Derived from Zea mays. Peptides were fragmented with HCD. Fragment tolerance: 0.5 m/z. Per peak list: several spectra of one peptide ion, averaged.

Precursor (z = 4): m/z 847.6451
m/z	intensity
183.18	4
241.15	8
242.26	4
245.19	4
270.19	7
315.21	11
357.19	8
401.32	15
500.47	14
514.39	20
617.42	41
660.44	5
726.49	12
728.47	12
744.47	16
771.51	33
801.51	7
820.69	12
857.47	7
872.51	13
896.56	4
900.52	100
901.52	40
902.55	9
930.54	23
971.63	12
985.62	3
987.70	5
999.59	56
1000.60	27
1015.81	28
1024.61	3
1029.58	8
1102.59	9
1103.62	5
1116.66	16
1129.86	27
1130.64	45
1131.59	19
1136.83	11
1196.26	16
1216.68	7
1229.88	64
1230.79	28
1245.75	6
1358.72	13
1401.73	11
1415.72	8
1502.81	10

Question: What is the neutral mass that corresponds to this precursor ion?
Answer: 3386.551 Da = 4 × (m/z − 1.00728).

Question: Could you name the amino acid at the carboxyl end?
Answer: K, lysine.

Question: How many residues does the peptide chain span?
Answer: It contains 29 residues.

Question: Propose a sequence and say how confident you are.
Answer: REDLEQEVMIDGWFHTGDIGEWQPDGSLK
How sure: confident

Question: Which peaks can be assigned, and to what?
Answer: y7 744.47, y8 930.54, y10 1116.66, y13 1401.73, y14 1502.81, y15 2+ 820.69, y18 2+ 1015.81, y20 2+ 1129.86, b3 401.32, b4 514.39, b6 771.51, b7 900.52, b8 999.59, b8 2+ 500.47, b9 1130.64, b11 1358.72, b12 1415.72, b13 2+ 801.51, b19 2+ 1136.83, b21 2+ 1229.88, y7-H2O 726.49, a7 872.51, a8 971.63, a9 1102.59, b7 isotope 901.52, b8 isotope 1000.60, b9 isotope 1131.59